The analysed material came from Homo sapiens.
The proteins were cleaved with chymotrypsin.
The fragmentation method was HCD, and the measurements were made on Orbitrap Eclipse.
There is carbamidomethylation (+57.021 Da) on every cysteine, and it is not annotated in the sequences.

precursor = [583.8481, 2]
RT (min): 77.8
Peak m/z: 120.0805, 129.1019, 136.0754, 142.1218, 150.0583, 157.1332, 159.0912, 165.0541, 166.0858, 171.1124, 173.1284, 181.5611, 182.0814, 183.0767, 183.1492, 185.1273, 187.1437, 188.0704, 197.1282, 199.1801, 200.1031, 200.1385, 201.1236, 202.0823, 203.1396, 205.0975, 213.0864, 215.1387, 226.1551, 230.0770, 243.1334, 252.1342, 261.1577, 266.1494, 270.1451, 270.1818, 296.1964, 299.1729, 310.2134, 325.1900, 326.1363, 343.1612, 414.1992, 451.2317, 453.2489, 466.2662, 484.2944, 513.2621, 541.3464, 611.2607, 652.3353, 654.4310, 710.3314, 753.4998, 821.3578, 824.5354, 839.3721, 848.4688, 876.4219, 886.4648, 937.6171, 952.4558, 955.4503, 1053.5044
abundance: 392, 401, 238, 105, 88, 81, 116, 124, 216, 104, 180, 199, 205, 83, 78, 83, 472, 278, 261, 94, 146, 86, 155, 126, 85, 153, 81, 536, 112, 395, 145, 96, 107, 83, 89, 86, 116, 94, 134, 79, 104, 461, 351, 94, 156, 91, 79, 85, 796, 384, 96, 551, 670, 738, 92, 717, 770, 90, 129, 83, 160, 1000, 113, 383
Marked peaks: [(541.3464, "y5"), (654.4310, "y6"), (753.4998, "y7"), (824.5354, "y8"), (937.6171, "y9"), (230.0770, "b2"), (343.1612, "b3"), (414.1992, "b4"), (513.2621, "b5"), (326.1363, "b3-NH3"), (202.0823, "a2"), (310.2134, "internal VIP")]
Peptide candidates:
  NDLAVIPARVV (almost certain, 99%)
Monoisotopic mass: 1165.6819 Da; Error: -0.2 ppm; Bonds covered: 5 of 10; Neutral mass: 1165.682 Da; Cleavage: one end was not made by the enzyme; Residues the ladder does not order: N1-D2, P7-V11